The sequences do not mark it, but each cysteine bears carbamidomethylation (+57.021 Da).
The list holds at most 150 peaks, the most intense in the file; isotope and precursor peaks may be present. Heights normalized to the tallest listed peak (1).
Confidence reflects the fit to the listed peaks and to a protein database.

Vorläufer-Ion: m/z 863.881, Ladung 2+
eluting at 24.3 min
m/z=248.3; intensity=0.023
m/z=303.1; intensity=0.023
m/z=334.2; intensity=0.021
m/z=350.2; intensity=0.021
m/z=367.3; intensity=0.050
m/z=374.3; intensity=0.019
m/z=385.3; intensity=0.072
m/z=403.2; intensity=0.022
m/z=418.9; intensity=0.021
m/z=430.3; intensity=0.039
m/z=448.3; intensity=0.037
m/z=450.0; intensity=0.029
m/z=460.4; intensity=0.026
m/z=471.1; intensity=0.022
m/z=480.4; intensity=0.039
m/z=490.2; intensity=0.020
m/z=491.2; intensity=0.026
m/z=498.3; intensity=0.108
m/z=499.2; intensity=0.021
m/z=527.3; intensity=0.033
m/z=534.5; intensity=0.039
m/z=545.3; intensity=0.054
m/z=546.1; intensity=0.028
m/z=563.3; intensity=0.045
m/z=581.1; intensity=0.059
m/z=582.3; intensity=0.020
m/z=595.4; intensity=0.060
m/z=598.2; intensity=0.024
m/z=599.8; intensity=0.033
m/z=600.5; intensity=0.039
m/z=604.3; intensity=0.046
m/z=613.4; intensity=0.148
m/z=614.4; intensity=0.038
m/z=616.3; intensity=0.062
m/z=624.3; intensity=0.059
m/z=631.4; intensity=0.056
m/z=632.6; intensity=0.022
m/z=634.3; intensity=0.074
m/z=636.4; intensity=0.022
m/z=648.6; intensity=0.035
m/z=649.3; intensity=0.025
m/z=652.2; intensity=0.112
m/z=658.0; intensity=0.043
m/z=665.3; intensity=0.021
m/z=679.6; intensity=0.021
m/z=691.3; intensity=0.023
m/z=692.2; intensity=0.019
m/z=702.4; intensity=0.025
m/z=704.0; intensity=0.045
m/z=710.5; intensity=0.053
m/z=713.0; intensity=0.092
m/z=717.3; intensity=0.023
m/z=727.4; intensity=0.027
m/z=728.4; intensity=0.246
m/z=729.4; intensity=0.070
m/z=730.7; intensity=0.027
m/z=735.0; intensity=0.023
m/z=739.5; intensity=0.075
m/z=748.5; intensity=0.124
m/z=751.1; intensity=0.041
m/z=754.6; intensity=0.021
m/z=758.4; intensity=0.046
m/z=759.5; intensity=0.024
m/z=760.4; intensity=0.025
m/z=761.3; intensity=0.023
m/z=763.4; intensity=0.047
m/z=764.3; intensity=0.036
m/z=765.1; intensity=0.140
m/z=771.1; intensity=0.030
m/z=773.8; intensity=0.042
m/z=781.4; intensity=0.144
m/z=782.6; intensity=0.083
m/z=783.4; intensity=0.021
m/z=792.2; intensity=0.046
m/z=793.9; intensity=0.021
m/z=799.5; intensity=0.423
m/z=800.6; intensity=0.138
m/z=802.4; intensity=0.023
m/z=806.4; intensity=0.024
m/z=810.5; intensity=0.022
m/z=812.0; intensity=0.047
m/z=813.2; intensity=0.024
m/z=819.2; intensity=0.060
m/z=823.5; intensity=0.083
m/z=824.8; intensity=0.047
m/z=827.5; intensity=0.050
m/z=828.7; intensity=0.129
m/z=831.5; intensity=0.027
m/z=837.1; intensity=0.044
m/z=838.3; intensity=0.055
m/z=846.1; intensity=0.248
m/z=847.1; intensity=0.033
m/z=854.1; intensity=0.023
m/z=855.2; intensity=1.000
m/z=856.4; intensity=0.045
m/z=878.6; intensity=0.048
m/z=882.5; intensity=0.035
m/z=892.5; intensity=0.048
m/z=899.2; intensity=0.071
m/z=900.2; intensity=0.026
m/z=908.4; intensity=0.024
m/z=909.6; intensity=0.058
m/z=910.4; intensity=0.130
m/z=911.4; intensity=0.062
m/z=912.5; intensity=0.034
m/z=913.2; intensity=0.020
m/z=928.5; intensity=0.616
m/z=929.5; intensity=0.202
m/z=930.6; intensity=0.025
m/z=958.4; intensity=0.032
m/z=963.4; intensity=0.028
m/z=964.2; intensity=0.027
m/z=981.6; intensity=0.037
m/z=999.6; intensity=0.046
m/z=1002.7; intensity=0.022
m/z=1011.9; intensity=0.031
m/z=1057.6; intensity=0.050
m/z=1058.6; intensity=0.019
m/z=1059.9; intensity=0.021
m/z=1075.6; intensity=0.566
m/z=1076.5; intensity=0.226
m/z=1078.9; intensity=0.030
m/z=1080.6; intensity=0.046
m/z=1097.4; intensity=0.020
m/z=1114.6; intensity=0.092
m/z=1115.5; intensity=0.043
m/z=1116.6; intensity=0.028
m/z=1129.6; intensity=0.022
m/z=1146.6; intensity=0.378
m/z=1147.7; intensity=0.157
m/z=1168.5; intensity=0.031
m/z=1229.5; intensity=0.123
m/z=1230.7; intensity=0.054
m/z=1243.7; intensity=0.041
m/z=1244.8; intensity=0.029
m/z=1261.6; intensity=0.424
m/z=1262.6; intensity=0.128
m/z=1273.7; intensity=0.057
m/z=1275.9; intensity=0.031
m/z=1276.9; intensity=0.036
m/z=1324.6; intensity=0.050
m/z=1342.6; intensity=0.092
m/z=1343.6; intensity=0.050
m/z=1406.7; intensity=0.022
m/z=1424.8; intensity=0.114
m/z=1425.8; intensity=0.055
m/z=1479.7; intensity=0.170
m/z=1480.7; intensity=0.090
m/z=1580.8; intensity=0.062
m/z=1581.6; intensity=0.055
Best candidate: GSSAYDAFEADDIHTK
Assignment confidence: firm, 99%
Mods: none
Calculated mass: 1725.7482 Da
Share of listed intensity explained: 64%
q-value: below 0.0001
Precursor neutral mass: 1725.747 Da
Stretches of unproven order: G1-S3, T15-K16
What each peak is: 855.2 (precursor-H2O++); 928.5 (y8); 1075.6 (y9); 1261.6 (y11); 799.5 (y7); 1146.6 (y10); 728.4 (y6); 1076.5 (y9 isotope); 929.5 (y8 isotope); 1479.7 (b14); 1147.7 (y10 isotope); 613.4 (y5); 781.4 (b8-H2O); 800.6 (y7 isotope); 910.4 (b9-H2O); 1262.6 (y11 isotope); 748.5 (y13++); 1229.5 (b12); 1424.8 (y12); 652.2 (b7); 498.3 (y4); 1342.6 (b13); 1114.6 (b11); 713.0 (y12++); 1480.7 (b14 isotope); 634.3 (b7-H2O); 385.3 (y3); 729.4 (y6 isotope); 911.4 (b9-H2O isotope); 595.4 (y5-H2O); 624.3 (a7); 1425.8 (y12 isotope); 367.3 (y3-H2O); 1343.6 (b13 isotope); 1057.6 (y9-H2O); 1324.6 (b13-H2O); 563.3 (b6-H2O); 1115.5 (b11 isotope); 1243.7 (y11-H2O); 480.4 (y4-H2O); 614.4 (y5 isotope); 448.3 (b5-H2O); 1244.8 (y11-H2O isotope); 303.1 (b4); 248.3 (y2); 1129.6 (y10-NH3); 1406.7 (y12-H2O); 499.2 (y4 isotope)

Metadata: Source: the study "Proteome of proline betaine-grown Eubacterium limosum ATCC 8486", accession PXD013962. Derived from Eubacterium limosum. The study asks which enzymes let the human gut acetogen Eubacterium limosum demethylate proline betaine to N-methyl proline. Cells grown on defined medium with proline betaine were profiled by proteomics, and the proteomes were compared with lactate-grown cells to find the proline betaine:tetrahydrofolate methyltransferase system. Sample details: strain: ATCC 8486; material: cells; medium: defined medium with 50 mM proline betaine; treatment: growth substrate proline betaine. Digestion of the proteins employed trypsin. Instrument | Orbitrap Fusion. Fragment masses are of low resolution, good to about 0.5 m/z.